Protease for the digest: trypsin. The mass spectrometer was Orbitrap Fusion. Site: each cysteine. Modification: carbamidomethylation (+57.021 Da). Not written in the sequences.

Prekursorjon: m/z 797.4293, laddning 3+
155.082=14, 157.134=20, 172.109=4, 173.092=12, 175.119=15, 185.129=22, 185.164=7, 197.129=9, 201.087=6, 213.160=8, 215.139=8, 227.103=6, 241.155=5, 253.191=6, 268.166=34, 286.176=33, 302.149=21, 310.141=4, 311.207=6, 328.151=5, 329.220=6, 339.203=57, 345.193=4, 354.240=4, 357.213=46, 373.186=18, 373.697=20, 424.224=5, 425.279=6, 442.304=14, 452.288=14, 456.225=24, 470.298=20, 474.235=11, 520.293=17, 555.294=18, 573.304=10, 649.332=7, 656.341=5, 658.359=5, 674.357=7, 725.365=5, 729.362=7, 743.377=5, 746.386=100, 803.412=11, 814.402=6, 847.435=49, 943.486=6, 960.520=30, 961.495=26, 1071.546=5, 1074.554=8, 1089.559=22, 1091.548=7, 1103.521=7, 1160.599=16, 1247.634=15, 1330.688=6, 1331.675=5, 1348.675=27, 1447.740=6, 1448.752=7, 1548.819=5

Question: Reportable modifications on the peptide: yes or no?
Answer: Nope.

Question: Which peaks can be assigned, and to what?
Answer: {"y1 +R": 175.119, "y4 +TLM": 520.293, "y5 +E": 649.332, "y6 +P": 746.386, "y6^2": 373.697, "y7 +T": 847.435, "y7^2": 424.224, "y8 +L": 960.520, "y9 +E": 1089.559, "y10 +A": 1160.599, "y11 +S": 1247.634, "y12 +T": 1348.675, "y13 +V": 1447.740, "b2 +AL": 185.129, "b3 +T": 286.176, "b4 +A": 357.213, "b5 +L": 470.298, "y6-17": 729.362, "y8-17": 943.486, "y9-18": 1071.546, "b3-18": 268.166, "b4-18": 339.203, "b5-18": 452.288, "a2": 157.134, "a4": 329.220, "a5": 442.304, "internal PG": 155.082, "internal TA": 173.092, "internal LT-18": 197.129, "internal AE": 201.087, "internal LT": 215.139, "internal PE": 227.103, "internal PGF": 302.149, "internal TPE-18": 310.141, "internal TPE": 328.151, "internal PGFA": 373.186, "internal PGFAT": 474.235, "internal PGFATV": 573.304, "y13 M+1": 1448.752}

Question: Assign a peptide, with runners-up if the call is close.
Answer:
1) ALTALPGFATVTSAELTPETLMR (very high, 99%)